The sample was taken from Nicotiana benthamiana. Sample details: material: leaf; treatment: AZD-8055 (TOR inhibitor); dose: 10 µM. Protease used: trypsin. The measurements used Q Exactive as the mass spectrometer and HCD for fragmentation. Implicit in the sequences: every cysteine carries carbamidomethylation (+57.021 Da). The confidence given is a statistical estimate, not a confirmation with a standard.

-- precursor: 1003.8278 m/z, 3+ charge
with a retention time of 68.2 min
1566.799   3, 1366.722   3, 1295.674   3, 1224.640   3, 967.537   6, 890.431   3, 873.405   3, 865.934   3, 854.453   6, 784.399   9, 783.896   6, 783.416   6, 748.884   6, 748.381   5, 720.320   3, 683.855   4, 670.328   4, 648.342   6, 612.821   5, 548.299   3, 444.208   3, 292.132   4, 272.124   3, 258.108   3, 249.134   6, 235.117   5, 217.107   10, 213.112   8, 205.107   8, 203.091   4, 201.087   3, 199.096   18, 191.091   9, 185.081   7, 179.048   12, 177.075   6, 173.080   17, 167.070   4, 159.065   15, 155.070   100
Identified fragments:
179.05,y1 +C
292.13,y2 +L
670.33,b6
783.42,b7 +L
854.45,b8 +A
967.54,b9 +L
548.30,b10++ +Q
1224.64,b11 +E
612.82,b11++
1295.67,b12 +A
648.34,b12++
1366.72,b13 +A
683.86,b13++
748.38,b14++ +E
1566.80,b15 +A
783.90,b15++
272.12,internal EAA
444.21,internal DTNL
748.88,b14++ iso1
784.40,b15++ iso1
Proposed peptide: FQSHAVLALQEAAEAYLVGLFEDTNLC - 90%
Mods: only the fixed ones
Formula: C135H205N33O43S
Theoretical neutral mass: 3008.4590 Da
Mass error: +0.9 ppm
Bond coverage: 12 of 26
Observed mass: 3008.462 Da
Specificity: one end was not made by the enzyme